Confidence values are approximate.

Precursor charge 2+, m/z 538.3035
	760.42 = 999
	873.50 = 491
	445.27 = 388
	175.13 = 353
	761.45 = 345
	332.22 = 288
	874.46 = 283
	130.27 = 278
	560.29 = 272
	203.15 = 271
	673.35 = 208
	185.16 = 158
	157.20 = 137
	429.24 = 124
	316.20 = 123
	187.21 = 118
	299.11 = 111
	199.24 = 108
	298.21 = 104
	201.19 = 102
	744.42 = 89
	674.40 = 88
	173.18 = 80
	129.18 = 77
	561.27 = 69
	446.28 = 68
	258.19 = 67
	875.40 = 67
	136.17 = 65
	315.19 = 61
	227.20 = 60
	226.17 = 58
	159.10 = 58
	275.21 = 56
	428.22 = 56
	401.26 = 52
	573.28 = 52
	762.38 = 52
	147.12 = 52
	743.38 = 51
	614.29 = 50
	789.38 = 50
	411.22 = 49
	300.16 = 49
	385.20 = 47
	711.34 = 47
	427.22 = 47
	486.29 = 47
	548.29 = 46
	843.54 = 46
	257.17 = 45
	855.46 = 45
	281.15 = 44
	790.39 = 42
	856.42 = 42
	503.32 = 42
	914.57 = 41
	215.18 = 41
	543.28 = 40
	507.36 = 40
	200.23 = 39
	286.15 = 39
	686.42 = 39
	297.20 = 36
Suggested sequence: TTISIDLGQK
Match probability: 0.99
Modified residues: none
Theoretical neutral mass: 1074.5921 Da
Precursor error: +0.3 ppm
Bond coverage: 8 of 9
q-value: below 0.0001
Taxon: Trichodesmium erythraeum
Residues the ladder does not order: none
Fragment annotation: [(147.12, "y1"), (275.21, "y2"), (332.22, "y3"), (445.27, "y4"), (560.29, "y5"), (673.35, "y6"), (760.42, "y7"), (873.50, "y8"), (203.15, "b2"), (316.20, "b3"), (744.42, "b7"), (129.18, "y1-H2O"), (257.17, "y2-H2O"), (258.19, "y2-NH3"), (315.19, "y3-NH3"), (427.22, "y4-H2O"), (543.28, "y5-NH3"), (743.38, "y7-NH3"), (855.46, "y8-H2O"), (185.16, "b2-H2O"), (298.21, "b3-H2O"), (299.11, "b3-NH3"), (385.20, "b4-H2O"), (175.13, "a2"), (446.28, "y4 isotope"), (561.27, "y5 isotope"), (674.40, "y6 isotope"), (761.45, "y7 isotope"), (874.46, "y8 isotope")]

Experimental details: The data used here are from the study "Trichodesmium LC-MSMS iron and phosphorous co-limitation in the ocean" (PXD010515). In terms of species, the sample is from Trichodesmium erythraeum IMS101. Conditions of this sample: strain: IMS101. Cleavage enzyme: trypsin. The experiment used Orbitrap Fusion as its mass spectrometer. MS2 resolution: low (0.5 m/z tolerance).